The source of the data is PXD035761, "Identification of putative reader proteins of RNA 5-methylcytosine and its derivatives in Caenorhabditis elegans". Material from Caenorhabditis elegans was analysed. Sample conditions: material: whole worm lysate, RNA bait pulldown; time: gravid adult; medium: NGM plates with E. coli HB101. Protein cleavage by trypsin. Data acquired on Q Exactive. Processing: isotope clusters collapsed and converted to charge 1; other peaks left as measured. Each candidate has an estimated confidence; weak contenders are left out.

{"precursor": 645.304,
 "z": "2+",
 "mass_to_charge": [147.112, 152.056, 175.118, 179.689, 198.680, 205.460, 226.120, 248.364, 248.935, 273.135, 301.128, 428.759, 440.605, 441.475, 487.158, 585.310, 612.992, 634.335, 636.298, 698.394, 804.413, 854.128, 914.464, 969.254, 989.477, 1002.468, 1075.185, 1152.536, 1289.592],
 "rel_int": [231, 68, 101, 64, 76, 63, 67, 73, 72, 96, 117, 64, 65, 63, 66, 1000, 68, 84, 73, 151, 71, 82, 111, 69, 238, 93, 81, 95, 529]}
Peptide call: HYLDEEQVEK (strong, 90%)
PTMs: none
Share of listed intensity explained: 34%
Backbone bonds with an ion: 3 of 9
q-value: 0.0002
Neutral mass: 1288.593 Da
Peaks accounted for:
- y1, 147.112
- a2, 273.135
- b2, 301.128
- parent-H2O^2, 636.298
- y8, 989.477
- y9, 1152.536
- parent, 1289.592